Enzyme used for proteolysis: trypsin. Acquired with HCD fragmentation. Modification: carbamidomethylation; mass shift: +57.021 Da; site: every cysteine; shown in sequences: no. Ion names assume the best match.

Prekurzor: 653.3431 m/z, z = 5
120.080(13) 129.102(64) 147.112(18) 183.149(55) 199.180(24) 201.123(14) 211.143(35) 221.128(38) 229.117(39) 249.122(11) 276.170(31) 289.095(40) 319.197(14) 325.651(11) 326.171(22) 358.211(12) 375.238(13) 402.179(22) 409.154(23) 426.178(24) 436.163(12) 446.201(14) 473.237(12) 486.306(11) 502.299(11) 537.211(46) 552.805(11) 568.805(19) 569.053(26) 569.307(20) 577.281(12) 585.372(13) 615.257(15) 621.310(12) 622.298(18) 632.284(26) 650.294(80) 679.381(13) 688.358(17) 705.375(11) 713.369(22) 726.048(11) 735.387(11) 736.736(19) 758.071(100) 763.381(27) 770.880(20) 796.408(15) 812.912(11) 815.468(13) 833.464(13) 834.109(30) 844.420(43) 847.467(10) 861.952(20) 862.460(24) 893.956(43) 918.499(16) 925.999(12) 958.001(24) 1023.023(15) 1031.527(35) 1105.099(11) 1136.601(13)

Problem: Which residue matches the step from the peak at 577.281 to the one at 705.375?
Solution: The gap is 128.094, which matches lysine (K), residue mass 128.095.

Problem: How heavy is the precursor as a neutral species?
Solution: (m/z − 1.00728) × 5 = 3261.679 Da.

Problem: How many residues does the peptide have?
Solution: Its length is 27 residues.

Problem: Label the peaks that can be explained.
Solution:
mz,ion
120.080,immonium F
129.102,y1-H2O
147.112,y1
183.149,internal PI-CO
201.123,y2-NH3
211.143,internal PI
221.128,a2
229.117,internal LD
249.122,b2
276.170,internal FK
289.095,internal CQ
319.197,y3
326.171,internal LDP
358.211,internal PIF
375.238,internal FKV
402.179,internal CQL
409.154,b3
436.163,internal FCQ
473.237,internal DPIF
486.306,internal PIFK
537.211,b4
577.281,y5
585.372,internal PIFKV
621.310,y10++
622.298,a5
632.284,b5-H2O
650.294,b5
705.375,y6
713.369,y12++
735.387,a6
758.071,y19+++
763.381,b6
770.880,y13++
796.408,y20+++
815.468,y7-H2O
833.464,y7
834.109,y21+++
844.420,y14++
861.952,y15-CH4SO++
862.460,y15-CH4SO++ isotope
893.956,y15++
925.999,y16-CH4SO++
958.001,y16++
1023.023,y17-NH3++
1031.527,y17++
1136.601,y19++

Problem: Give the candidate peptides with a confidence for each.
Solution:
1. TFCQLILDPIFKVFDAIM(+15.99)NFKKEETAK: very high

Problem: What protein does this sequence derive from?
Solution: Elongation factor 2 (EEF2, P13639), residues 288 to 314.